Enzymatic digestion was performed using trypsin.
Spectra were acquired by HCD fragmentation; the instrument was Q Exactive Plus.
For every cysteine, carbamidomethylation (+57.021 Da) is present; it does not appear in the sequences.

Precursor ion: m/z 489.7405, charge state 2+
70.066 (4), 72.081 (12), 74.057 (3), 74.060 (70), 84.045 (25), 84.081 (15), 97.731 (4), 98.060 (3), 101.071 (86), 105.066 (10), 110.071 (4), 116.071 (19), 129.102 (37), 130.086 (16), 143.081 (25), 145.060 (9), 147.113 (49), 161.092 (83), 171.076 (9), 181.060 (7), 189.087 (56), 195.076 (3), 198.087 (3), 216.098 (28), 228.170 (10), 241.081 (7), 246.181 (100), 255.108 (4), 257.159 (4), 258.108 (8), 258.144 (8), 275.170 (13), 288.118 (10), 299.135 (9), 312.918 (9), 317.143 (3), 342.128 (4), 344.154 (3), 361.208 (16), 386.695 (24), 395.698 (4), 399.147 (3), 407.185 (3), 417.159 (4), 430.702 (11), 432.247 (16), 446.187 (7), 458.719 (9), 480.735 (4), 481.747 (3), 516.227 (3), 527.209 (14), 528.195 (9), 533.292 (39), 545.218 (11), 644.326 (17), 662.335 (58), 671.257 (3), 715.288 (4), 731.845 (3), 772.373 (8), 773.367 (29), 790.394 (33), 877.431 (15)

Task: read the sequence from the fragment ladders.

In neutral form, the 2+ precursor at m/z 489.7405 has a mass of 977.466 Da.

The y ions, taken from the C-terminus, build up from water plus a proton (19.018):
y1 147.113: +128.095 = K
y2 246.181: +99.068 = V
y3 361.208: +115.027 = D
y4 432.247: +71.039 = A
y5 533.292: +101.045 = T
y6 662.335: +129.043 = E
y7 790.394: +128.059 = Q
y8 877.431: +87.037 = S
What remains between the final y ion and the whole peptide (MH+)? 101.04 = T

For the b series, read from the N-terminus and start from a proton (1.007):
b2 189.087: +188.080 = possibly G + M, or S + T
b3 317.143: +128.056 = Q
b4 446.187: +129.044 = E

This spectrum was matched to TSQETADVK, which has a computed mass of 977.467 Da.

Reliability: firm
Annotated peaks: immonium V at 72.08, a1 at 74.06, immonium E-H2O at 84.05, immonium K-NH3 at 84.08, immonium Q at 101.07, y1-H2O at 129.10, y1-NH3 at 130.09, y1 at 147.11, a2 at 161.09, b2-H2O at 171.08, b2 at 189.09, internal-SQ-H2O at 198.09, internal-SQ at 216.10, y2-H2O at 228.17, y2 at 246.18, internal-QE at 258.11, y5-H2O++ at 258.14, internal-TAD at 288.12, b3-H2O at 299.14, b3 at 317.14, y3 at 361.21, y7-H2O++ at 386.70, y7++ at 395.70, internal-ETAD at 417.16, y8-NH3++ at 430.70, y4 at 432.25, b4 at 446.19, parent-H2O++ at 480.74, y5 at 533.29, y6-H2O at 644.33, y6 at 662.34, b7-H2O at 715.29, y7-NH3 at 773.37, y7 at 790.39, y8 at 877.43